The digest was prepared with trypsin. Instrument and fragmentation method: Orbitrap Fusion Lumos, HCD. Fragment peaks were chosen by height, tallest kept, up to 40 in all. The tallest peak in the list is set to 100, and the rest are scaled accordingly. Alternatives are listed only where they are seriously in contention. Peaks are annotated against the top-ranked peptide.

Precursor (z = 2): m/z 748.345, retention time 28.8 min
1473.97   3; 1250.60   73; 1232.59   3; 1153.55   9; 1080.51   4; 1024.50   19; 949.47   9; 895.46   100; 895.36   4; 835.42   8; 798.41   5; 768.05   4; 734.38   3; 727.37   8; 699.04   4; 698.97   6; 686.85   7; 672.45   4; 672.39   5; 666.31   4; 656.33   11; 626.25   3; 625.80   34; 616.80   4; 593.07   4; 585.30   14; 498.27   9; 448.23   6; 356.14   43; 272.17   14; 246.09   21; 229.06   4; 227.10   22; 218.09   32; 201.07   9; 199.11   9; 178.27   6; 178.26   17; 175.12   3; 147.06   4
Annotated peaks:
* 175.12 = y1
* 199.11 = internal PE-28
* 218.09 = a2
* 227.10 = internal PE
* 246.09 = b2
* 272.17 = y2
* 356.14 = internal PEE
* 448.23 = y9^2
* 498.27 = y4
* 585.30 = y5
* 616.80 = y12-18^2
* 625.80 = y12^2
* 656.33 = y6
* 727.37 = y7
* 798.41 = y8
* 895.46 = y9
* 1024.50 = y10
* 1153.55 = y11
* 1232.59 = y12-18
* 1250.60 = y12
Likeliest peptide: AC(+71.04)PEEPAAASPEPR - moderate, 75%; anything else - very low, 25%